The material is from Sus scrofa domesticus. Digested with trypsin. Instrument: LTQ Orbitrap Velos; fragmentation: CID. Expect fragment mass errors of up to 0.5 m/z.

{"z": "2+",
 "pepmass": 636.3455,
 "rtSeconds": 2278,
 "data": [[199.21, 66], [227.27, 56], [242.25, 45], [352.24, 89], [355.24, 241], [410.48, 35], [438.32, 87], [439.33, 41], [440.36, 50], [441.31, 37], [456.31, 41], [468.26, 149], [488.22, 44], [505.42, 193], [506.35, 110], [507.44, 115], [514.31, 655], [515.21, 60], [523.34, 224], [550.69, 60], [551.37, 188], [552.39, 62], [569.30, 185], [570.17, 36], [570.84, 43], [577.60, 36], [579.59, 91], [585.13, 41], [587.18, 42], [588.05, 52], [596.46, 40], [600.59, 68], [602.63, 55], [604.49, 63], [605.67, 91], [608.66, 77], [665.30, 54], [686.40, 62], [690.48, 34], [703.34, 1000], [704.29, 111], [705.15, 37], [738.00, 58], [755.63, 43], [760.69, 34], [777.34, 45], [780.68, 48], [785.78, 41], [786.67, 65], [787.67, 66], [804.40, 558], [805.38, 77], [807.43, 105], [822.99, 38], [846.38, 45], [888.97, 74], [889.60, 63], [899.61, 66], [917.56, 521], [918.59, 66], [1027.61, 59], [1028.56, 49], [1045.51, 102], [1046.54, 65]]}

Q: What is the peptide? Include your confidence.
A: ILQLTPENSEK, 0.99

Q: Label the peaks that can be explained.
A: {"y6": 703.34, "y9-H2O++": 514.31, "y7": 804.40, "y8": 917.56, "b3": 355.24, "y9++": 523.34, "b5-H2O": 551.37, "b5": 569.30, "b4": 468.26, "y6 isotope": 704.29, "y9": 1045.51, "y6++": 352.24, "y7 isotope": 805.38, "y8 isotope": 918.59, "a2": 199.21, "y9 isotope": 1046.54, "y6-NH3": 686.40, "y9-H2O": 1027.61, "b2": 227.27, "a4": 440.36, "b5 isotope": 570.17}

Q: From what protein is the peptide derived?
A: Leucine zipper protein 2 (LUZP2, A0A8D0WZU1), residues 256 to 266.

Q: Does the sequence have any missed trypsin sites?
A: Count: 0.

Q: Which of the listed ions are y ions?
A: y6, y7, y8 and y9.

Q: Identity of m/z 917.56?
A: That's y8 at m/z 917.56, in other words the last 8 residues (LTPENSEK), charge 1+.